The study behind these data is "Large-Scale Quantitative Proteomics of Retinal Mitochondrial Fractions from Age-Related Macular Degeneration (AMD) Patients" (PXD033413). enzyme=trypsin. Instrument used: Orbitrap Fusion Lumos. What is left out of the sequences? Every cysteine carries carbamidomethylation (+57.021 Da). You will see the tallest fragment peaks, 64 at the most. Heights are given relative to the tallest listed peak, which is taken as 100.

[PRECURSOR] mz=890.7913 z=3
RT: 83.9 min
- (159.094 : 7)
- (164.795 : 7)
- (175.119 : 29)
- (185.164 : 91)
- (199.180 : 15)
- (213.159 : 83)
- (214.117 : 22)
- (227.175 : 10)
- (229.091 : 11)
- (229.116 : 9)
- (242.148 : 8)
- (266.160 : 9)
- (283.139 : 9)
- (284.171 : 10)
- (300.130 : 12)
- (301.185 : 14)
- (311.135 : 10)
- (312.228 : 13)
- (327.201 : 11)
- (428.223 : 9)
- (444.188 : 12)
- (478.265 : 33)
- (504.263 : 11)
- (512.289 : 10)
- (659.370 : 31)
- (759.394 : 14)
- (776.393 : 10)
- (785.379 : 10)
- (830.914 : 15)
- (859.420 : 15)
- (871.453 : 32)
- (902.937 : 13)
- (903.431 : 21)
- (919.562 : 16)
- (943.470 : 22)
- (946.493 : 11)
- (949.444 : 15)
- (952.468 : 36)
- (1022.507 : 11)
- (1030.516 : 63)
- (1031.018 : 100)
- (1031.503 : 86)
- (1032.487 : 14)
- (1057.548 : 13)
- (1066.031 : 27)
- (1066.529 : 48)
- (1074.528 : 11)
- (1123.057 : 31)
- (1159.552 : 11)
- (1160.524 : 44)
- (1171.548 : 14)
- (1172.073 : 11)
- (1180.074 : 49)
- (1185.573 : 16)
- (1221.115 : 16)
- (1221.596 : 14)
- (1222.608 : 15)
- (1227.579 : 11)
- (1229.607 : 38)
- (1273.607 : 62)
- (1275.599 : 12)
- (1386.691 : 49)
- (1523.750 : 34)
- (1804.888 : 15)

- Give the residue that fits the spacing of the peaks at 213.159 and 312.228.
  The residue mass of valine (V) is 99.068, which matches the gap of 99.069.

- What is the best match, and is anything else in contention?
  VLVNNAGVVSGHHLLECPDELIER, probability 0.99

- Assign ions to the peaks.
  175.119 y1, 659.370 y5, 871.453 y7, 1160.524 y9, 1273.607 y10, 1386.691 y11, 1523.750 y12, 830.914 y13^2, 859.420 y14^2, 902.937 y15^2, 952.468 y16^2, 1030.516 y18^2, 1066.031 y19^2, 1123.057 y20^2, 1180.074 y21^2, 1229.607 y22^2, 213.159 b2, 312.228 b3, 943.470 y16-18^2, 185.164 a2, 199.180 int LL-28, 214.117 int VN, 227.175 int LL, 229.091 int NN, 300.130 int NNA, 327.201 int LVN, 1031.018 y18^2 iso1, 1066.529 y19^2 iso1

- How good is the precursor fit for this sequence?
  Against the calculated m/z of 890.7938, the error is -2.8 ppm.

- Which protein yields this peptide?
  Retinol dehydrogenase 10 (RDH10, Q8IZV5), residues 141 to 164.

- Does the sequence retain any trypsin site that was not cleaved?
  None present.

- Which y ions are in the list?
  y1, y5, y7, y9, y10, y11, y12, y13, y14, y15, y16, y18, y19, y20, y21 and y22.